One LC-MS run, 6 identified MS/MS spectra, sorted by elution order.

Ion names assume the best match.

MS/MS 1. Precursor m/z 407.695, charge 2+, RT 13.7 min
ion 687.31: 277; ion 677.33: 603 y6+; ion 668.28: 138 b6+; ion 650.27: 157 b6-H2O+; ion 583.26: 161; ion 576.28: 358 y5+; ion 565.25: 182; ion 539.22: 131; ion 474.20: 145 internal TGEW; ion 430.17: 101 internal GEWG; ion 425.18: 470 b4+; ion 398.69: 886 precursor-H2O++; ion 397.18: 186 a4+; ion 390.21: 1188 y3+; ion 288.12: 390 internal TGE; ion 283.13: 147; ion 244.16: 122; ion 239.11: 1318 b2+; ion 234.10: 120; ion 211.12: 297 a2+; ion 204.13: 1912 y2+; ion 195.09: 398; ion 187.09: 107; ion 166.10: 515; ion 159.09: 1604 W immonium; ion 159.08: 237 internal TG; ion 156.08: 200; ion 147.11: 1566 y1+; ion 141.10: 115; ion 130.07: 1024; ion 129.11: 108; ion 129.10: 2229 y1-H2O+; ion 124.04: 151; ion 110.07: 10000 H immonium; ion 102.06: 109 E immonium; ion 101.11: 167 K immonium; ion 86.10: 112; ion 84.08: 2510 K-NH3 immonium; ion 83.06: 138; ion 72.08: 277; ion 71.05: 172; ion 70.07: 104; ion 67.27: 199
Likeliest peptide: HTGEWGK
Confidence: 0.99
Alternatives: none close
Cleavages seen: 5 of 6
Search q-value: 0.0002

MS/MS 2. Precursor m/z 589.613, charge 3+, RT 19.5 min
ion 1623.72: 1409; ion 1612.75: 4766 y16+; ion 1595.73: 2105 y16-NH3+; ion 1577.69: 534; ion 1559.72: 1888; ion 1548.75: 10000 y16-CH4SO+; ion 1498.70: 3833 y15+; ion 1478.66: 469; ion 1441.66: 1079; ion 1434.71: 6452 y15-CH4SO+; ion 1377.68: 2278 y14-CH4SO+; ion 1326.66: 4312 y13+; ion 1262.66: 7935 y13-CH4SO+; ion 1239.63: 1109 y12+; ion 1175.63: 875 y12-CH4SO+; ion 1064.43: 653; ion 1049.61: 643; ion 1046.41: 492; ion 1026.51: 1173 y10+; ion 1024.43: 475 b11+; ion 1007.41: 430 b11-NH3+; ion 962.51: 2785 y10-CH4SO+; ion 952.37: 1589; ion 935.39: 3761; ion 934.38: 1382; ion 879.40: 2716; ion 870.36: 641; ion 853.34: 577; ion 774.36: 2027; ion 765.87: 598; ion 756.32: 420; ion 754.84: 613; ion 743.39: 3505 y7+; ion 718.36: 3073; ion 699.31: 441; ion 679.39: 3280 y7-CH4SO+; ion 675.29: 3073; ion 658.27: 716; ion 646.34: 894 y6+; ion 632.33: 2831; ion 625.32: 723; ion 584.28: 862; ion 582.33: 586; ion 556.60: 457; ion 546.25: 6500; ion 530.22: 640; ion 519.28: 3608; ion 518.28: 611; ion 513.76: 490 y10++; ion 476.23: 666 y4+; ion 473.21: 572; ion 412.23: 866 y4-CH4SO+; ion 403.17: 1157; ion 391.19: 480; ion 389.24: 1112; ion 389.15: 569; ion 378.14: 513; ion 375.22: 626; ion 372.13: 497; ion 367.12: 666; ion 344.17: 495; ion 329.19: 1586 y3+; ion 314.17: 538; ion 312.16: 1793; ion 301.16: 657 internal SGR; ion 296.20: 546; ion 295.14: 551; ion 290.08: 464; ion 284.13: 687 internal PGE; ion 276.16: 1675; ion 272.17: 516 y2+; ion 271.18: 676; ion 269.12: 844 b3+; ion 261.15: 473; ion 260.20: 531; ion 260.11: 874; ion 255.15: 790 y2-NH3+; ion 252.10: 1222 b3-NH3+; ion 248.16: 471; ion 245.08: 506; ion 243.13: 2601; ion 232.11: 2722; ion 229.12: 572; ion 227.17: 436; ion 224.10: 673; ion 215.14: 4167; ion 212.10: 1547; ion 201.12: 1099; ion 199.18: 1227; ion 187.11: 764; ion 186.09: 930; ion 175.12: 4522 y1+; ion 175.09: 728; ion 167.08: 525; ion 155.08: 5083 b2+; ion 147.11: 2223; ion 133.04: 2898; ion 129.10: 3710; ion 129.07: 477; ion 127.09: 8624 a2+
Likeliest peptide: GPNGDSGRPGEPGLM(ox)GPR
Confidence: 0.99
Alternatives: none close
Cleavages seen: 11 of 17
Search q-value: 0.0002

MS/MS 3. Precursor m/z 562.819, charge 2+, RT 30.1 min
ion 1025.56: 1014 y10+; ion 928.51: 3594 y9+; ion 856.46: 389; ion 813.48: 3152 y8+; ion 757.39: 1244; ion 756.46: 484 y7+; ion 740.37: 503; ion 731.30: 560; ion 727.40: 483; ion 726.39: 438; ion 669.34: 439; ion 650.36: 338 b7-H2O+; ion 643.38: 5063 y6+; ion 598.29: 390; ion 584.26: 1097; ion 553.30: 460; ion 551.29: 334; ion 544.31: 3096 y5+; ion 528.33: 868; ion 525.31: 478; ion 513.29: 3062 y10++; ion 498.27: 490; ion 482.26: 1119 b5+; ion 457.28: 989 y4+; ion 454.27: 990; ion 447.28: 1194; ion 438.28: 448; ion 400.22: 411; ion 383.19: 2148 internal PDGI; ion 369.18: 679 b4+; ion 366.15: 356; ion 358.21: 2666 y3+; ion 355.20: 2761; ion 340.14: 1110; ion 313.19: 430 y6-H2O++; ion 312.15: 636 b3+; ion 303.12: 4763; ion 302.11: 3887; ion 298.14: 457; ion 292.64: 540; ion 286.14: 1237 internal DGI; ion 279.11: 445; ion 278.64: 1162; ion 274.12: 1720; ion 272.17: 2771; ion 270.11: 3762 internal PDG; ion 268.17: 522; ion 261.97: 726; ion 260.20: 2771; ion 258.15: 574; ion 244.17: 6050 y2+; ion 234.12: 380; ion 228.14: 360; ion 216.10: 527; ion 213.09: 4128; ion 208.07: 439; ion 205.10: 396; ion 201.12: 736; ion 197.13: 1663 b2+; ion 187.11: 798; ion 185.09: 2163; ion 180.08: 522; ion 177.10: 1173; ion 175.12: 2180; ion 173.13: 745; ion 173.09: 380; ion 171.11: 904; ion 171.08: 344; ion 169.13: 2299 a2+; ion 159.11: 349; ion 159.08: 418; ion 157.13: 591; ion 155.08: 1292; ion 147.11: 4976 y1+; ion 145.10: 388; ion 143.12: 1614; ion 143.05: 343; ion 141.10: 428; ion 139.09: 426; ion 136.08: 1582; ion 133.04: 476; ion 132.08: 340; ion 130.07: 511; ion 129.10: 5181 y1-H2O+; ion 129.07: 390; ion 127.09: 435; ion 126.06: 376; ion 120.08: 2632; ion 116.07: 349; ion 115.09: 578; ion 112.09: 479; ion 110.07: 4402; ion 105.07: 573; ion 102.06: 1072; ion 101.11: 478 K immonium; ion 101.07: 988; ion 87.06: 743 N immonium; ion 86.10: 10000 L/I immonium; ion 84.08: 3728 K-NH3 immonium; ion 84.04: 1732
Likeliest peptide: VPDGIVSVNPK
Confidence: 0.99
Alternatives: none close
Cleavages seen: 10 of 10
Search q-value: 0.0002

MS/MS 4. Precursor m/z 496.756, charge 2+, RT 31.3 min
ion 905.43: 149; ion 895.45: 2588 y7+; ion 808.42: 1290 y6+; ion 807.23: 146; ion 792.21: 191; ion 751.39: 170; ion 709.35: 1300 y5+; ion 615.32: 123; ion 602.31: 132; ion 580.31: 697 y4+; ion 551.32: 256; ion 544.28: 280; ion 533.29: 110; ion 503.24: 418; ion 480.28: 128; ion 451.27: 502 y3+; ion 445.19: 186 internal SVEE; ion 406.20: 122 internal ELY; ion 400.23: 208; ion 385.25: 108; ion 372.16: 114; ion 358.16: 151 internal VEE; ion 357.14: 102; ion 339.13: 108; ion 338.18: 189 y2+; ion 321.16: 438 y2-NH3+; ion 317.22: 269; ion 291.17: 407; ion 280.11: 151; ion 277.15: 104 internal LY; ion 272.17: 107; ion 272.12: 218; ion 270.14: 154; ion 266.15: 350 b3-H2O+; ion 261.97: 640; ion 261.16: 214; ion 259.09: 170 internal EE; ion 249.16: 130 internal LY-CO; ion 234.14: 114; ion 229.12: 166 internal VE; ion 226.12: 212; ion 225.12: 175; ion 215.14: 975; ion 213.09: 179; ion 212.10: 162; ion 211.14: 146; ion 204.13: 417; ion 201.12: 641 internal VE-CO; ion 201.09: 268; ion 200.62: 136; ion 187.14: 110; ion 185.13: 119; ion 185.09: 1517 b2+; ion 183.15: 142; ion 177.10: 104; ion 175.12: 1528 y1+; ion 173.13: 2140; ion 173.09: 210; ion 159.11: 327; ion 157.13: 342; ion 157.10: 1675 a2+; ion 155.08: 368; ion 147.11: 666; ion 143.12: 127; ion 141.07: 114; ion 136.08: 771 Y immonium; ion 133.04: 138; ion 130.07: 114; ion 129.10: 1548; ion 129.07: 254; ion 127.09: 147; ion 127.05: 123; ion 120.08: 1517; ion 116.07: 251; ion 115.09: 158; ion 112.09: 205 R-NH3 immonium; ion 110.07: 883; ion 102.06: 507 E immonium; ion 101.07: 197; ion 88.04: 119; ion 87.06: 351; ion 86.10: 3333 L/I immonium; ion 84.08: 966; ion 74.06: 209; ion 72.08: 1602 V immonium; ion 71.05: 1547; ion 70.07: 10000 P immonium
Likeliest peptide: PSVEELYR
Confidence: 0.99
Alternatives: none close
Cleavages seen: 7 of 7
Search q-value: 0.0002

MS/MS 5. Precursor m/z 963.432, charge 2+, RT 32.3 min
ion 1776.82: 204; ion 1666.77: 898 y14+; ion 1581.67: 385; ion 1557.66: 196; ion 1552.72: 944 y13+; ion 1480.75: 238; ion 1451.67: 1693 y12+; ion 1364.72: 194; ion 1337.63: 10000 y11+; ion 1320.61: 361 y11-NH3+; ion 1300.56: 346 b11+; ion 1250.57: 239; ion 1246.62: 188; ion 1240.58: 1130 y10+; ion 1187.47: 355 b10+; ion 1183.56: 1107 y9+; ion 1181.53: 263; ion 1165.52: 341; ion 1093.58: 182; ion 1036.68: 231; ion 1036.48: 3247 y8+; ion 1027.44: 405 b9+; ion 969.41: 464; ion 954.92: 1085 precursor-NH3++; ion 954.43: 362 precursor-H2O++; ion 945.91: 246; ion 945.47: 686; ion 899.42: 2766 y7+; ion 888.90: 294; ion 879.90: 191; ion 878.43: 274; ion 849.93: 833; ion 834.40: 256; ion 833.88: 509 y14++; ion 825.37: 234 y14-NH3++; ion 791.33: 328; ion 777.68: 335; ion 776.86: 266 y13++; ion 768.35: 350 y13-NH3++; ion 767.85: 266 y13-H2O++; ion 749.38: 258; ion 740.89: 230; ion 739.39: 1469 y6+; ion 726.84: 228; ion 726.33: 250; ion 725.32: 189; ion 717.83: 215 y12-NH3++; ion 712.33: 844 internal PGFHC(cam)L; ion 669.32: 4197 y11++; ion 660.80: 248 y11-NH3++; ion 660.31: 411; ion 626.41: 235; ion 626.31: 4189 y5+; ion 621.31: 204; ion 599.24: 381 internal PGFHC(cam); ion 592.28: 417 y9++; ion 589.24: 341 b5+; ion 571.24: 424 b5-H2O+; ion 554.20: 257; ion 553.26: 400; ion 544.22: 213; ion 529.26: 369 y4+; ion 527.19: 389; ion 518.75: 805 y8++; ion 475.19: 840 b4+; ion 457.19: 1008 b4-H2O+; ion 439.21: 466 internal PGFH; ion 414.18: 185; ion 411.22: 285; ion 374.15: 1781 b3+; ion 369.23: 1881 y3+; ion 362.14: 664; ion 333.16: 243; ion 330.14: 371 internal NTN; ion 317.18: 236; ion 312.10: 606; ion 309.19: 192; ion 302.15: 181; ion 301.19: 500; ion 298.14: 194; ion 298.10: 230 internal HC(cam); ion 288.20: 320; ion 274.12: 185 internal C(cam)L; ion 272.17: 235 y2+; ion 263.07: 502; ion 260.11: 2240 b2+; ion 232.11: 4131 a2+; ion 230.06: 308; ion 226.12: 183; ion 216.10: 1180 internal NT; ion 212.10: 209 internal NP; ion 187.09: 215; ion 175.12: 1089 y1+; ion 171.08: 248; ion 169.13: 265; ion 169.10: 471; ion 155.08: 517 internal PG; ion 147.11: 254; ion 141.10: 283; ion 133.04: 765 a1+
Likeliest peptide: C(cam)VNTNPGFHC(cam)LPC(cam)PPR
Confidence: 0.99
Alternatives: none close
Cleavages seen: 14 of 15
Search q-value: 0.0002

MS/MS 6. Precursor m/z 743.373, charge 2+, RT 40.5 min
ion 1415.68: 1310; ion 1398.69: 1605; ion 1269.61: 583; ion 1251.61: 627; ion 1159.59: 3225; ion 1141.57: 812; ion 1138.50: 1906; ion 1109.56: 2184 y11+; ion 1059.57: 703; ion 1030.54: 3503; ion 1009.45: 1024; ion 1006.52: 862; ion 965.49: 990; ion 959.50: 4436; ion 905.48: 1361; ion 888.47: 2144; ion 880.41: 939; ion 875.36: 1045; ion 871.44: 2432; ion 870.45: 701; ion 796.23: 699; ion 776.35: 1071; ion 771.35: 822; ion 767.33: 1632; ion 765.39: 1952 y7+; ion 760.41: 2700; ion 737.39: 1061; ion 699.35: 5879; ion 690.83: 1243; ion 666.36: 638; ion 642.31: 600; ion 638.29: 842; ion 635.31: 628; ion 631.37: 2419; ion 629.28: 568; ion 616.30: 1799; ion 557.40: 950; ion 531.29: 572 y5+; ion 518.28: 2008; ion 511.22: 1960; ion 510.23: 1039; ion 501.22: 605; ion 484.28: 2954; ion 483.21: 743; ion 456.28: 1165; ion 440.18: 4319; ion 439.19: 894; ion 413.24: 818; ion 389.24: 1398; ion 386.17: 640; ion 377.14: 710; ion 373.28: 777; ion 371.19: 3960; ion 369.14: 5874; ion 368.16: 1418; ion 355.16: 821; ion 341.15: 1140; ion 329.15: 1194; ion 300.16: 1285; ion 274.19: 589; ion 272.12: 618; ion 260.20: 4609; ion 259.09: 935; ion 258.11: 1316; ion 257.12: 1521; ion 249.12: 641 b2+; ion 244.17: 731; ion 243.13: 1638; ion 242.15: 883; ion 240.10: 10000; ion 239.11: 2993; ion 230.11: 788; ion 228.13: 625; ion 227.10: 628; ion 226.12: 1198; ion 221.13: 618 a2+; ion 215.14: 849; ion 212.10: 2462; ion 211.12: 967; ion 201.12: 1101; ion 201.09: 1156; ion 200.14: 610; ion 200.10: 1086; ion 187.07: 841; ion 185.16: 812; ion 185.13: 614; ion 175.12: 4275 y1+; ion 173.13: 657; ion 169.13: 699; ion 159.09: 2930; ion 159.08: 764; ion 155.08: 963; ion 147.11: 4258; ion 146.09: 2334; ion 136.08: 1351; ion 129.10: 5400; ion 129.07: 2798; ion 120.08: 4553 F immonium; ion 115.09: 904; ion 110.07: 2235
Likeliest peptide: FTQGSSLSFAAVDR
Confidence: 0.90
Alternatives: none close
Cleavages seen: 5 of 13
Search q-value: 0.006

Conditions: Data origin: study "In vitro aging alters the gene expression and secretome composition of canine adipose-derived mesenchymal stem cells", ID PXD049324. The sample was taken from Canis lupus familiaris. Conditions of this sample: strain: adipose-derived mesenchymal stem cells; material: secretome (conditioned culture medium); health: healthy donor; medium: serum-free DMEM low glucose, 48 h; extract: TCA/deoxycholate protein precipitation, trypsin digest. The proteins had been digested by trypsin. Spectrometer: Q Exactive Plus.